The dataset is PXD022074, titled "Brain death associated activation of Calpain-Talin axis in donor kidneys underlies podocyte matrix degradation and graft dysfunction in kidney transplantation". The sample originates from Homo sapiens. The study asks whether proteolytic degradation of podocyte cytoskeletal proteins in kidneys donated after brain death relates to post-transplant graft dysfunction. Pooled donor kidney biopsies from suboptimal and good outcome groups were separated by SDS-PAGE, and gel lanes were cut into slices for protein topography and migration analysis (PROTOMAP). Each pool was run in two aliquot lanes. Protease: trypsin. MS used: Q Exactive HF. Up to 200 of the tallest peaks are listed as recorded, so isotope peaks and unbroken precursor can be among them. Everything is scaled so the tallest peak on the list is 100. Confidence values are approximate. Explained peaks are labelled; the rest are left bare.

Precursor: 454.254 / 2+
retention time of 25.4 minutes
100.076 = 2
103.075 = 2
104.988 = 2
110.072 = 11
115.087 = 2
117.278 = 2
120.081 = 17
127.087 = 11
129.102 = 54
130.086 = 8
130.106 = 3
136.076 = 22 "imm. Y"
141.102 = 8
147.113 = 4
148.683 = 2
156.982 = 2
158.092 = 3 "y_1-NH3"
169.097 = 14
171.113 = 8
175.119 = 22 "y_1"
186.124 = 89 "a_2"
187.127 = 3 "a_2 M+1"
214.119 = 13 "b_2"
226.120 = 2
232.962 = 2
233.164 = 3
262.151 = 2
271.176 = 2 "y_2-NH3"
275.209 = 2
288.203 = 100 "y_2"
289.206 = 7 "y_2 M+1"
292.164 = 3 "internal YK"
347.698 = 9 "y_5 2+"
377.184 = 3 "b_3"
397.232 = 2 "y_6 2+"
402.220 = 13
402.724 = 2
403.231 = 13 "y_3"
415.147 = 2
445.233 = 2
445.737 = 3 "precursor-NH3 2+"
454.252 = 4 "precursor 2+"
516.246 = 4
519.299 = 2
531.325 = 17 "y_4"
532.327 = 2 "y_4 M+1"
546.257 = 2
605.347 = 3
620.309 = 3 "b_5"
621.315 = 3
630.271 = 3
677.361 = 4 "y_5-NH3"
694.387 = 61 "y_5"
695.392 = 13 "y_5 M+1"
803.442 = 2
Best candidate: NVYKDLR
Certainty: 0.99
PTMs: none; Molecular formula: C40H66N12O12; Calculated monoisotopic mass: 906.4923 Da; Share of listed intensity explained: 66%; Organism: Homo sapiens; Observed mass: 906.493 Da